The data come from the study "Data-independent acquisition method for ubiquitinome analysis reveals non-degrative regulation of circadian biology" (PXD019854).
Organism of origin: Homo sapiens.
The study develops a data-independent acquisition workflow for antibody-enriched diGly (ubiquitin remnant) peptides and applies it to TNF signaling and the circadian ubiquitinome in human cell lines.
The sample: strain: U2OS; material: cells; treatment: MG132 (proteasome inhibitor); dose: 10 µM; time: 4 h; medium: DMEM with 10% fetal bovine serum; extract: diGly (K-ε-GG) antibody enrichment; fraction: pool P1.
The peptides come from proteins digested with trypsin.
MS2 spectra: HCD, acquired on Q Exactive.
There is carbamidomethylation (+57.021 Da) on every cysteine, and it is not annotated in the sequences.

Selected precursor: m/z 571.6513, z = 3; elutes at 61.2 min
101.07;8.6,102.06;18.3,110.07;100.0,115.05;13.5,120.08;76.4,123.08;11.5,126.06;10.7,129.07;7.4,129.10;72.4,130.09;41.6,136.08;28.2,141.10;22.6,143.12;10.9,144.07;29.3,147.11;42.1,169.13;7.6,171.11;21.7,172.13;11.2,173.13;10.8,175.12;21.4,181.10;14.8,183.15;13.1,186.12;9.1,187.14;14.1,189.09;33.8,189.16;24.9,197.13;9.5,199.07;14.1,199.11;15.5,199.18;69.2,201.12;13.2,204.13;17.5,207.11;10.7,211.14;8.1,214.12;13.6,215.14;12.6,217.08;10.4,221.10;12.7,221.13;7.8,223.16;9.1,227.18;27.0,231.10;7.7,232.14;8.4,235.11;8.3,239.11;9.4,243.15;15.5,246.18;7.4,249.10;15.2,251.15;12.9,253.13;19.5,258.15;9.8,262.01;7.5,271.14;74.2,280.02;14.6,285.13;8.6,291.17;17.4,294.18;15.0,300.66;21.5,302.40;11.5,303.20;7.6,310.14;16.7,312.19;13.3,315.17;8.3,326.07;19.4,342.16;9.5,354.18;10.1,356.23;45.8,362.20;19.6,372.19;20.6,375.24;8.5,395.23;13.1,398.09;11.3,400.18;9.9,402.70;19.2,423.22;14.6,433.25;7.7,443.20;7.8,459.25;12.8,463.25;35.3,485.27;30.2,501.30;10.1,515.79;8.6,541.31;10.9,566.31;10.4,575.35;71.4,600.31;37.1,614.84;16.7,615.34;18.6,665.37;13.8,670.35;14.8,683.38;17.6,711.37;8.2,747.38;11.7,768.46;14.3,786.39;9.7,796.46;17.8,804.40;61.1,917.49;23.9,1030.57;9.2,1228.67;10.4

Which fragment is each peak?
Imm-H	110.07
Imm-F	120.08
y1-H2O	129.10
y8	804.40
b2	356.23
y1	147.11
y1-NH3	130.09
y6	600.31
y5	463.25
b3	485.27
y9	917.49
y6++	300.66
y4	362.20
y8++	402.70
y12++ M+1	615.34
Imm-E	102.06
b6	796.46
b5	683.38
y2	204.13
y3	291.17
y12++	614.84
int PTL-H2O	294.18
y13-H2O++	670.35
a6	768.46
b5-H2O	665.37
int PTL	312.19
y9++	459.25
y7	747.38
y11++	566.31
y12	1228.67
y8-H2O	786.39
int GFH	342.16
y10	1030.57
y2-H2O	186.12
y10++	515.79
int GFHT	443.20

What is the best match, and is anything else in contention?
IK[+114.0429]EPTLLGFHTASGK
Estimated probability: 0.99